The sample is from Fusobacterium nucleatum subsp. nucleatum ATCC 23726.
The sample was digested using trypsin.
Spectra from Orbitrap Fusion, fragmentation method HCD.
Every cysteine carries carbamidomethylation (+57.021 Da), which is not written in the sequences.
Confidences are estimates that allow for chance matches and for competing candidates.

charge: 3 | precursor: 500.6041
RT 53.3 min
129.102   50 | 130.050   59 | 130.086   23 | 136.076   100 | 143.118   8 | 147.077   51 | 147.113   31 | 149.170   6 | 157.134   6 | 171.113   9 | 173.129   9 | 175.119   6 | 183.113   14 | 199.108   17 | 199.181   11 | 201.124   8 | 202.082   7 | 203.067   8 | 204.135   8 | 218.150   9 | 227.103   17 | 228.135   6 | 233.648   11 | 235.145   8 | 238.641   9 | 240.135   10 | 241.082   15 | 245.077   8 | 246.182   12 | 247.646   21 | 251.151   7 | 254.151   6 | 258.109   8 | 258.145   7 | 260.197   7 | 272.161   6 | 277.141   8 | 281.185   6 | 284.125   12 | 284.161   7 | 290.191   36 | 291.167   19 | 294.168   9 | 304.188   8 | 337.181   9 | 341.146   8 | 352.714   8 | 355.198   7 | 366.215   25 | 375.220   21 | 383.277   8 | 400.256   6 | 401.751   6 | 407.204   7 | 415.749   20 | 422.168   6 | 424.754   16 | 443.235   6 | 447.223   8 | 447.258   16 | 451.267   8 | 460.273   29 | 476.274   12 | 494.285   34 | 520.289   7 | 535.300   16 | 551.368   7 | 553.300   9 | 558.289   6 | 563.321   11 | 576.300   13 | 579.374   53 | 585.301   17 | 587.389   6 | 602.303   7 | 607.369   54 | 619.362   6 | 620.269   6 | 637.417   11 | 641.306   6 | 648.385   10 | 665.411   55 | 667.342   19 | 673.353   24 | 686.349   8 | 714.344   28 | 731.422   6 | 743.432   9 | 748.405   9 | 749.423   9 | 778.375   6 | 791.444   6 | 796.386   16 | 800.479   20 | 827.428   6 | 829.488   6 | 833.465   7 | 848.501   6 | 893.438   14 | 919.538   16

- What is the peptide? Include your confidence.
  HRLSLPENSGYVK, probability 99%

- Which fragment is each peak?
  y1-H2O	129.102
y1-NH3	130.086
imm. Y	136.076
y1	147.113
b4-H2O++	238.641
y2	246.182
b4++	247.646
b2-NH3	277.141
b2	294.168
b5++	304.188
internal PEN	341.146
b6++	352.714
internal NSGY	422.168
y8++	447.223
b4-H2O	476.274
b4	494.285
y5	553.300
a5	579.374
b5	607.369
y6	667.342
y7-H2O	778.375
y7	796.386
b7	833.465
y8	893.438
Probable second peptide in the scan: ILRPANYPEGVSGK, charge 3, m/z 500.95; its peaks: y2 204.135, y3 291.167, b3 383.277, y5 447.258, b5 551.368, y6 576.300, b6 665.411, y7 673.353